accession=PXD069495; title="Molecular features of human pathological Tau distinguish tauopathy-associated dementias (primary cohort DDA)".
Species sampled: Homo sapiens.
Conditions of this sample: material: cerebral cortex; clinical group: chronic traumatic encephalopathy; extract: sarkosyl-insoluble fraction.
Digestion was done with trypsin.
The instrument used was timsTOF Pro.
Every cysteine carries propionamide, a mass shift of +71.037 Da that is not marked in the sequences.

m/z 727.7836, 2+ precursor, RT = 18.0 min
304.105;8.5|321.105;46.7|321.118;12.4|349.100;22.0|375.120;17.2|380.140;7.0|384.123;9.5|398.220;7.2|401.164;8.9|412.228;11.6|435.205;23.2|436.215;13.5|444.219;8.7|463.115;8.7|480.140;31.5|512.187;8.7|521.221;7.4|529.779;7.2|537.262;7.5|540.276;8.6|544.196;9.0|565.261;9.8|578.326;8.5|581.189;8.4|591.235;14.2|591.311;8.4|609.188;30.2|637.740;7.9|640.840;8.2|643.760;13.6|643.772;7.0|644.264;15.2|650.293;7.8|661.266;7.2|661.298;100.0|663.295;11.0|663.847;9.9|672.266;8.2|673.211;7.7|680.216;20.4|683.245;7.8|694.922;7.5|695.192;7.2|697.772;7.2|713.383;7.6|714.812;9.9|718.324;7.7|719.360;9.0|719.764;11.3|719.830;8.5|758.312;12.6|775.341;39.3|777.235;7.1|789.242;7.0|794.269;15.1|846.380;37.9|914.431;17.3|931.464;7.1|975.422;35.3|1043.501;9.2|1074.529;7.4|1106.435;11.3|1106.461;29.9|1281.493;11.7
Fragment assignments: 321.105 = a_2, 349.100 = b_2, 435.205 = y_3, 480.140 = b_3, 581.189 = a_4, 609.188 = b_4, 644.264 = y_5-NH3, 661.298 = y_5, 680.216 = b_5, 758.312 = y_6-NH3, 775.341 = y_6, 777.235 = b_6-NH3, 794.269 = b_6, 846.380 = y_7, 975.422 = y_8, 1106.461 = y_9
Peptide: CCMEANPECNK (high, 99%)
Modifications: only the fixed ones; Elemental formula: C55H91N17O21S4; Calculated mass: 1453.5458 Da; Error: +4.7 ppm; Explained intensity: 52%; Backbone bonds with an ion: 6 of 10; Protein's organism: Homo sapiens; Residues the ladder does not order: P7-E8, C9-K11